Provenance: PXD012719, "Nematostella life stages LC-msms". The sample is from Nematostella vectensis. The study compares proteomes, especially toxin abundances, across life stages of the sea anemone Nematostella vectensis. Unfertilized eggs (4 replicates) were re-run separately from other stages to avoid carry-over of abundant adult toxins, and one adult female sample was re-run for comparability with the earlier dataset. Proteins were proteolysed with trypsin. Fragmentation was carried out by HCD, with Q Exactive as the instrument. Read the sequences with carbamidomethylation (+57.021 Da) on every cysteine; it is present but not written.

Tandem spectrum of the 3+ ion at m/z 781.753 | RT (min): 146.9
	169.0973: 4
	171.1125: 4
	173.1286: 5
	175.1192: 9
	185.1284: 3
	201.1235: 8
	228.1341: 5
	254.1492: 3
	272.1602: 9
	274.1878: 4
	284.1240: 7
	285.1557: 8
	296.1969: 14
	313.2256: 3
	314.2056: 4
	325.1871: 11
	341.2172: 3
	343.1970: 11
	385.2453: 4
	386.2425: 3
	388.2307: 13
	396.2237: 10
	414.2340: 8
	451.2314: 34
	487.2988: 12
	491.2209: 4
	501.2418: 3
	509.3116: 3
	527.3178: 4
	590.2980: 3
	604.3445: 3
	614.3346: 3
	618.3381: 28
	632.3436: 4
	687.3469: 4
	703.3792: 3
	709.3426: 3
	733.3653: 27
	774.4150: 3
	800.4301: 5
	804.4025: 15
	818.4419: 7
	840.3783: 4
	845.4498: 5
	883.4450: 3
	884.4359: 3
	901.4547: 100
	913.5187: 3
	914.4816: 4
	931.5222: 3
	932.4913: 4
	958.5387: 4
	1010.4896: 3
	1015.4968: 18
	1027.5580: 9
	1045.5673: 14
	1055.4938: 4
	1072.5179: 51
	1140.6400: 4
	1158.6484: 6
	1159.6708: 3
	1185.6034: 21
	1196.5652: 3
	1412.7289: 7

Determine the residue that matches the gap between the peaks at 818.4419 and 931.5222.
gap=113.0803; residue=leucine or isoleucine (L/I); residue mass=113.0841

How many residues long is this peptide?
Residue count: 24.

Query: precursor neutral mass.
Take the m/z, subtract 1.00728, multiply what remains by 3, and you get 2342.237 Da.

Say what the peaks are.
169.0973 internal-PA | 171.1125 internal-LG | 173.1286 a2+ | 175.1192 y1+ | 185.1284 internal-LA | 201.1235 b2+ | 228.1341 internal-LGG | 254.1492 internal-SLA-H2O | 272.1602 internal-SLA | 274.1878 y2+ | 284.1240 internal-PAD | 285.1557 internal-LGN | 296.1969 b3-H2O+ | 314.2056 b3+ | 341.2172 internal-LGGI | 343.1970 internal-SLAA | 385.2453 b4+ | 388.2307 y3+ | 451.2314 y8++ | 487.2988 y4+ | 509.3116 b6-H2O+ | 527.3178 b6+ | 618.3381 y5+ | 733.3653 y6+ | 800.4301 b9-H2O+ | 804.4025 y7+ | 818.4419 b9+ | 883.4450 y8-H2O+ | 884.4359 y8-NH3+ | 901.4547 y8+ | 913.5187 b10-H2O+ | 931.5222 b10+ | 1015.4968 y9+ | 1027.5580 b12-H2O+ | 1045.5673 b12+ | 1055.4938 y10-NH3+ | 1072.5179 y10+ | 1140.6400 b13-H2O+ | 1158.6484 b13+ | 1185.6034 y11+ | 1412.7289 y14+

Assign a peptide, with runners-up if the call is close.
ISLAAASGFLGGILGNPADMVNVR
Estimated confidence: near certain

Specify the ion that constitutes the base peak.
That's y8+ at m/z 901.4547, in other words the last 8 residues (PADMVNVR), charge 1+.

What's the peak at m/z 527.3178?
That peak, m/z 527.3178, is b6+: the first 6 residues (ISLAAA), charge 1+.

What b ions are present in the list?
b2, b3, b4, b6, b9, b10, b12 and b13.